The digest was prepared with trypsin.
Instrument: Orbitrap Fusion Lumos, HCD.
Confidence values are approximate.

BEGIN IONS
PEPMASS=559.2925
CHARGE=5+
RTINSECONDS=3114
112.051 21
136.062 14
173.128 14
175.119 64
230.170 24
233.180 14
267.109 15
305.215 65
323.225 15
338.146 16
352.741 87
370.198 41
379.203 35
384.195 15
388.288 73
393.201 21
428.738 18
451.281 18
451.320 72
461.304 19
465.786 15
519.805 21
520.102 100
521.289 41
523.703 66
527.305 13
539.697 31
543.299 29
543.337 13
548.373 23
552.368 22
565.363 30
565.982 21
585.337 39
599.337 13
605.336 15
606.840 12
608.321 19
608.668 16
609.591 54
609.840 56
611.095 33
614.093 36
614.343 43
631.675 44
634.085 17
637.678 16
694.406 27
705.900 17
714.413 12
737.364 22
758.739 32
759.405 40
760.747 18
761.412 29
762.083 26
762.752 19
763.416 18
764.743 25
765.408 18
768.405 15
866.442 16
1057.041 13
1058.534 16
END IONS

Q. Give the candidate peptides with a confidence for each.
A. [TMTpro]-TDSEK[TMTpro]PFRGS[Phospho]QS[Phospho]PK[TMTpro]R
Estimated probability: 99%

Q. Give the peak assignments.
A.
y1: 175.119
tag ion: 305.215
y3²⁺: 352.741
y5-H3PO4²⁺: 451.281
b2: 521.289
prec-H3PO4⁵⁺: 539.697
b5²⁺: 585.337
b3: 608.321
b4: 737.364

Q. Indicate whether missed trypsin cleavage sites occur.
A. It contains 2, located after R8 and K14.

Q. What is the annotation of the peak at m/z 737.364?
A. mz=737.364; ion=b4; description=the first 4 residues (TDSE), charge 1+